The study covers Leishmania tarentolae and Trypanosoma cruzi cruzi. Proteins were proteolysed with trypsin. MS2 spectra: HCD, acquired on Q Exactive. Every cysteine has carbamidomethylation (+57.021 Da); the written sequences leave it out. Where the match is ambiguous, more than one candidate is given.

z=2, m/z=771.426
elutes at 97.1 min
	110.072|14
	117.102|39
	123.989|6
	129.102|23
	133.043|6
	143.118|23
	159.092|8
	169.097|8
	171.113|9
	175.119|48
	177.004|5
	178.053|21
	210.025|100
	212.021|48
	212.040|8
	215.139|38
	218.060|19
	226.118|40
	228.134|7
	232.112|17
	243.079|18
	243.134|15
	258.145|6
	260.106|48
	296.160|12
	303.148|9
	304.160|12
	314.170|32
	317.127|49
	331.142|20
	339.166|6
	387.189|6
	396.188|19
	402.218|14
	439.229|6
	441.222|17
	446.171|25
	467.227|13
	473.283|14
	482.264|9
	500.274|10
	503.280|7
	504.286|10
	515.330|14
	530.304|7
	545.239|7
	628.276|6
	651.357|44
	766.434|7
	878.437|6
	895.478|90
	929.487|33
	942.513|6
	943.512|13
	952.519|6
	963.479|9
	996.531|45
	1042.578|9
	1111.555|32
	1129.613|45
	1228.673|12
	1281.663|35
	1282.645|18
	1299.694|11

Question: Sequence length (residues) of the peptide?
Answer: Number of residues: 14.

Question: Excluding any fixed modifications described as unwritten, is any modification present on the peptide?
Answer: No, none.

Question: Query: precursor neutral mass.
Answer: 1540.837 Da; that is (m/z − 1.00728) times 2.

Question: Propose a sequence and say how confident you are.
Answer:
* EIAVSIYNHGGLIR (0.99)

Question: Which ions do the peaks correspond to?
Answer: 175.119 = y1; 1129.613 = y10; 215.139 = a2; 929.487 = y8; 314.170 = b3; 243.134 = b2; 110.072 = imm H; 515.330 = y5; 296.160 = b3-H2O; 1228.673 = y11; 500.274 = b5; 1042.578 = y9; 482.264 = b5-H2O; 766.434 = y7; 228.134 = internal GGL; 258.145 = internal AVS
Apparently also in the isolation window: VCGLDTPFPLHER (2+, m/z 770.88): 260.106 = b2; 304.160 = y2; 317.127 = b3; 441.222 = y3; 545.239 = b5; 651.357 = y5; 895.478 = y7; 996.531 = y8; 1111.555 = y9; 1281.663 = y11